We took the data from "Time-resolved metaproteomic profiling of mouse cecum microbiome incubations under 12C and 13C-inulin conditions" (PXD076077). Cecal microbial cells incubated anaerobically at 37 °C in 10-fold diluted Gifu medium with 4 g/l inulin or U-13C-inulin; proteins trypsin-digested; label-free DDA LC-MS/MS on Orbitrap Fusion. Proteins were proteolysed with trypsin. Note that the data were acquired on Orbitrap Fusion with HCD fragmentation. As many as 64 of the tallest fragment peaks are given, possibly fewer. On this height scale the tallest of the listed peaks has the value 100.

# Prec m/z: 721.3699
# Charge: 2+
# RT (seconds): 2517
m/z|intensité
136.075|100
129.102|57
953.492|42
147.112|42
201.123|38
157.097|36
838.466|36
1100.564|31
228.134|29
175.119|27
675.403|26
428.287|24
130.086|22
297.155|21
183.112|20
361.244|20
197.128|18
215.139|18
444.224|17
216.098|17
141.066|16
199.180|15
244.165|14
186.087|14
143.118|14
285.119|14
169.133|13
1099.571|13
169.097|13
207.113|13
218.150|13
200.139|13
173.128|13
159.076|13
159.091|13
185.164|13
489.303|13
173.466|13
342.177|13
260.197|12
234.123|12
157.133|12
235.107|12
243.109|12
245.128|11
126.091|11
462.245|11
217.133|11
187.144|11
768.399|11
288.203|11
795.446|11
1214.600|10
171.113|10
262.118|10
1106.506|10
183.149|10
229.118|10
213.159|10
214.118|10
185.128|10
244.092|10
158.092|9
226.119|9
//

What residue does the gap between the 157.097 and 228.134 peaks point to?
Observed difference: 71.037. Matching residue: alanine (A). Residue mass: 71.037.

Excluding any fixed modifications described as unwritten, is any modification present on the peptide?
The answer is no.

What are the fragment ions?
| m/z | ion |
|---|---|
| 147.112 | y1 +K |
| 260.197 | y2 +I |
| 361.244 | y3 +T |
| 489.303 | y4 +Q |
| 675.403 | y6 +SV |
| 838.466 | y7 +Y |
| 953.492 | y8 +D |
| 1100.564 | y9 +F |
| 1214.600 | y10 +N |
| 157.097 | b2 +VG |
| 228.134 | b3 +A |
| 342.177 | b4 +N |
| 130.086 | y1-NH3 |
| 129.102 | a2 |
| 200.139 | a3 |
| 158.092 | internal-AN-CO |
| 186.087 | internal-AN |
| 187.144 | internal-TI-CO |
| 197.128 | internal-TI-H2O |
| 215.139 | internal-TI |
| 234.123 | internal-NF-CO |
| 243.109 | internal-GAN |
| 262.118 | internal-NF |
| 136.075 | imm Y |

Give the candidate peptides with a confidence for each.
VGANFDYSVQTIK
Assignment confidence: high

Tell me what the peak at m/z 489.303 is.
The peak at m/z 489.303 is assigned to y4, which represents the last 4 residues (QTIK), charge 1+.

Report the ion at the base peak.
mz=136.075; ion=imm Y; description=the immonium ion of tyrosine

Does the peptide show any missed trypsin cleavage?
None present.

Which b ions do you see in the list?
b2, b3 and b4.